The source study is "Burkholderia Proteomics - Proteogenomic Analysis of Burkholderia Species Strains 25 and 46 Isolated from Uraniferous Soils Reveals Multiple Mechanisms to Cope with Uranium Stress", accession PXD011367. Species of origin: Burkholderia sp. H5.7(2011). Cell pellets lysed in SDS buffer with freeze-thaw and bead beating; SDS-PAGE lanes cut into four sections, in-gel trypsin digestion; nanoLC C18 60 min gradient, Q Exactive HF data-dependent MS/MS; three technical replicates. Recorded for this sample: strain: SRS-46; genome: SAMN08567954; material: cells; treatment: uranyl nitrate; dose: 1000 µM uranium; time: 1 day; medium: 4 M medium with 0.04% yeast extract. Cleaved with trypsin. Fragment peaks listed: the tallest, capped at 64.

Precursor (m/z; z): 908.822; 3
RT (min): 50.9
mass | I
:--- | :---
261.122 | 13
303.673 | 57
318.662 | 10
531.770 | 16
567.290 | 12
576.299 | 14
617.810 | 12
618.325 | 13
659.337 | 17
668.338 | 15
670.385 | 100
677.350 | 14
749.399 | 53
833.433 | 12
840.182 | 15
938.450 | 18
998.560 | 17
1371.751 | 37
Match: VRGEH(+57.02)LPFSATTPYINTIPVGAQAK (0.15) or (+57.02)-VRGEHLPFSATTPYINTIPVGAQAK (0.10) or VRGE(+57.02)HLPFSATTPYINTIPVGAQAK (0.10)
Fragment ions (best match): int PY at 261.12 | b5++ at 318.66 | b9-H2O++ at 531.77 | b10-H2O++ at 567.29 | b10++ at 576.30 | b11-H2O++ at 617.81 | b12-H2O++ at 668.34 | y7 at 670.39 | b12++ at 677.35 | b6 at 749.40 | y10 at 998.56 | y13 at 1371.75